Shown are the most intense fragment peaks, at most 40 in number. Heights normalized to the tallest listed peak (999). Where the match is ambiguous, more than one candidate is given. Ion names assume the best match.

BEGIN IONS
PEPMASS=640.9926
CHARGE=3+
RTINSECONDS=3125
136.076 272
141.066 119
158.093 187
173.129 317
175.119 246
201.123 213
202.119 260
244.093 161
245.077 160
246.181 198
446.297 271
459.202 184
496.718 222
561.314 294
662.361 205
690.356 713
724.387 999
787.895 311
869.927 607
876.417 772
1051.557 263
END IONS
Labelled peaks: 246.181 [y2 +VK] | 173.129 [y3²⁺ +V] | 446.297 [y4 +T] | 561.314 [b4] | 690.356 [b5 +E] | 876.417 [b7 +AD] | 662.361 [a5]
Interpretation: (cam)-RVTFEADENENITVVK, very weak, 35%

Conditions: The material is from Mus musculus. Protease: trypsin. The mass spectrometer used for acquisition was Q Exactive.